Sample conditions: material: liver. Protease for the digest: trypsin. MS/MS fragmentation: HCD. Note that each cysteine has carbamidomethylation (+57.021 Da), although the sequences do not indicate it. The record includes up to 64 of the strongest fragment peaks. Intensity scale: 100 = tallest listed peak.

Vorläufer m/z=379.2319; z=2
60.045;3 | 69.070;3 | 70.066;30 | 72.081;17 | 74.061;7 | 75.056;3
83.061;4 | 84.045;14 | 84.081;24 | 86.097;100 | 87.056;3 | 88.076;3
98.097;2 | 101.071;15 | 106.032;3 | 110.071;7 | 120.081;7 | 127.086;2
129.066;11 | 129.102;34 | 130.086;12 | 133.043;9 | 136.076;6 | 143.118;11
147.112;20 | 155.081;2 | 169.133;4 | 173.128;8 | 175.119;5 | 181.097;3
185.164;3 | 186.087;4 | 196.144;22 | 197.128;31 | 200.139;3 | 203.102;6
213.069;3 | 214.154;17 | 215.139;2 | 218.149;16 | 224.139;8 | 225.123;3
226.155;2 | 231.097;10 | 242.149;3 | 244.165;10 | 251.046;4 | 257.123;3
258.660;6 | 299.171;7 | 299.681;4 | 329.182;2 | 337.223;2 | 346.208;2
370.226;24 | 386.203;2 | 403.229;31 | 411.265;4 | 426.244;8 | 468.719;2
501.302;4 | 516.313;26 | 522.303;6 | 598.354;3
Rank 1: QILGQAK - low, 50%; else QIIGQAK - low, 50%
Measured neutral mass: 756.449 Da
Fragment ions under the best match: [(84.05, "immonium Q-17"), (84.08, "immonium K-17"), (86.10, "immonium L/I"), (101.07, "a1"), (129.10, "y1-18"), (130.09, "y1-17"), (147.11, "y1"), (186.09, "internal GQ"), (200.14, "y2-18"), (214.15, "a2"), (218.15, "y2"), (224.14, "b2-18"), (225.12, "b2-17"), (242.15, "b2"), (257.12, "internal GQA"), (258.66, "y5^2"), (299.17, "internal LGQ"), (329.18, "y3-17"), (337.22, "b3-18"), (346.21, "y3"), (370.23, "p-18^2"), (386.20, "y4-17"), (403.23, "y4"), (516.31, "y5"), (522.30, "b5-18")]